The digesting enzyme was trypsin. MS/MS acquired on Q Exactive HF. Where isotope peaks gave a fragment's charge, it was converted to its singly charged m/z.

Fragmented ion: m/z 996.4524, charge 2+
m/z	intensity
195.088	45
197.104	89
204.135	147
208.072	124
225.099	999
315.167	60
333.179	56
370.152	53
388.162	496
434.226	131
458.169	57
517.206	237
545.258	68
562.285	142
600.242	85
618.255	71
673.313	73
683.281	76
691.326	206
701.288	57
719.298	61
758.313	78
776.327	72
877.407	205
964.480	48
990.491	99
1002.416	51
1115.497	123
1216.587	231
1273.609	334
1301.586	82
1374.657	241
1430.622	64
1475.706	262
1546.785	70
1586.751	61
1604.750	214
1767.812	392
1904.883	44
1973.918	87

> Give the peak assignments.
| m/z | ion |
|---|---|
| 204.14 | y2+ |
| 333.18 | y3+ |
| 434.23 | y4+ |
| 562.29 | y5+ |
| 691.33 | y6+ |
| 877.41 | y7+ |
| 990.49 | y8+ |
| 1216.59 | y10+ |
| 1273.61 | y11+ |
| 1374.66 | y12+ |
| 1475.71 | y13+ |
| 1604.75 | y14+ |
| 1767.81 | y15+ |
| 1904.88 | y16+ |
| 225.10 | b2+ |
| 388.16 | b3+ |
| 517.21 | b4+ |
| 618.26 | b5+ |
| 719.30 | b6+ |
| 776.33 | b7+ |
| 1002.42 | b9+ |
| 1115.50 | b10+ |
| 1301.59 | b11+ |
| 1430.62 | b12+ |
| 315.17 | y3-H2O+ |
| 545.26 | y5-NH3+ |
| 673.31 | y6-H2O+ |
| 1586.75 | y14-H2O+ |
| 370.15 | b3-H2O+ |
| 600.24 | b5-H2O+ |
| 701.29 | b6-H2O+ |
| 758.31 | b7-H2O+ |
| 197.10 | a2+ |

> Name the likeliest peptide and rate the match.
{"SHYETTGPELWEQTEGK": 0.99}

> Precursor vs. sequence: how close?
Taking 996.4527 as the calculated m/z, the error equals -0.3 ppm.

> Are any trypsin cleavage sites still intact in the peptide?
Zero missed sites.

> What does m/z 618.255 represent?
Identity of m/z 618.255: b5+ - the first 5 residues (SHYET), charge 1+.

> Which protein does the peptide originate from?
Cystathionine beta-synthase (cbs, A0ABY3Z5W8), residues 219 to 235.